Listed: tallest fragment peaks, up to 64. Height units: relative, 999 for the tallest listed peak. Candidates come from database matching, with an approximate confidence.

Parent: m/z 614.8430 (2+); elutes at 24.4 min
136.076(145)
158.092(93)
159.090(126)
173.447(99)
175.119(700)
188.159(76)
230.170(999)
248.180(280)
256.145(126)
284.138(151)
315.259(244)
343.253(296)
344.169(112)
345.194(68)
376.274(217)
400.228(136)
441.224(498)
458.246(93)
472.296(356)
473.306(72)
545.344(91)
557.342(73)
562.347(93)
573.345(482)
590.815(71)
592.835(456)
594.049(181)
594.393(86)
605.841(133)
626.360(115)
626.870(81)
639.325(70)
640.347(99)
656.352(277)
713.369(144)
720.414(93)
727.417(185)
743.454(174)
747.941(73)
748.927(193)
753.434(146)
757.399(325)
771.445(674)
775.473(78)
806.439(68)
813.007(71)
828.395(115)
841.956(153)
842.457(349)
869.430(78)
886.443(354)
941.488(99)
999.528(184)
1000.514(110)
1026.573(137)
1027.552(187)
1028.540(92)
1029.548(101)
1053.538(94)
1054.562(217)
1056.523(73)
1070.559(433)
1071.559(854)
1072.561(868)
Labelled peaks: 158.092 = y1-NH3 | 159.090 = imm W | 175.119 = y1 | 230.170 = tag ion | 315.259 = a1 | 343.253 = b1 | 344.169 = y2-NH3 | 441.224 = y3-NH3 | 458.246 = y3 | 472.296 = b2 | 545.344 = a3 | 573.345 = b3 | 605.841 = prec-H2O²⁺ | 639.325 = y5-NH3 | 656.352 = y5 | 743.454 = a5 | 753.434 = b5-H2O | 757.399 = y6 | 771.445 = b5 | 886.443 = y7
Proposed peptide: [TMT6plex]-IETPTPWR [0.90]
Modified residues: a TMT 6/10/11-plex tag on the N-terminus
Calculated mass: 1227.6815 Da
Error: -8.1 ppm
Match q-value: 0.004

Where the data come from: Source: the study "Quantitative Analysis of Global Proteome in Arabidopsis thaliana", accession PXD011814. The biological material was derived from Arabidopsis thaliana. The sample: material: seedling. Proteins were cut into peptides with trypsin. Peptides were fragmented with HCD and the spectra were recorded on Q Exactive.